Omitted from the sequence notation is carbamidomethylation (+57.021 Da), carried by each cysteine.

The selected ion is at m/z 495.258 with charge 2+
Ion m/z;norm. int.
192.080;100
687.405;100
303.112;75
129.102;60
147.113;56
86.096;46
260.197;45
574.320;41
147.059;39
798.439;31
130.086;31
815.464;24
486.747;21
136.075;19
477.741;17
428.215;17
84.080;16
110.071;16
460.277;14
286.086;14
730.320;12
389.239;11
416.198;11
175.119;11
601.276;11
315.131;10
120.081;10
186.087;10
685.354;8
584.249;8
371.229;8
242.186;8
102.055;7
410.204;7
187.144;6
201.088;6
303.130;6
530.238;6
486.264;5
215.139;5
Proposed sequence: [+43.0058]-MQLNAELK (0.85)
PTMs: carbamylation on the N-terminus | Elemental formula: C41H72N12O14S | Monoisotopic mass: 988.5012 Da | Matched intensity: 78% | Residues the ladder does not order: none
Fragment assignments: 84.080 is immonium K-NH3; 86.096 is immonium L/I; 102.055 is immonium E; 129.102 is y1-H2O; 130.086 is y1-NH3; 147.059 is a1; 147.113 is y1; 186.087 is int(NA); 201.088 is int(AE); 242.186 is y2-H2O; 260.197 is y2; 286.086 is b2-NH3; 303.112 is b2; 315.131 is int(NAE); 371.229 is y3-H2O; 389.239 is y3; 416.198 is b3; 428.215 is int(LNAE); 460.277 is y4; 486.747 is precursor-NH3²⁺; 530.238 is b4; 574.320 is y5; 584.249 is b5-NH3; 601.276 is b5; 687.405 is y6; 730.320 is b6; 798.439 is y7-NH3; 815.464 is y7

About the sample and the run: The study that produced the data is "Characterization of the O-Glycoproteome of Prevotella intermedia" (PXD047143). Sampled organism(s): Prevotella intermedia ATCC 25611 = DSM 20706. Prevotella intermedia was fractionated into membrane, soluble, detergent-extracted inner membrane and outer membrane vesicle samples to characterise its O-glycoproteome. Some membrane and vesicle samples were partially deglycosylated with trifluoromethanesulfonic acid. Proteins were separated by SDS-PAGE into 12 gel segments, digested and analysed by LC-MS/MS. The sample: strain: ATCC 25611. Enzyme used for proteolysis: trypsin. Mass spectrometer: Orbitrap Fusion Lumos.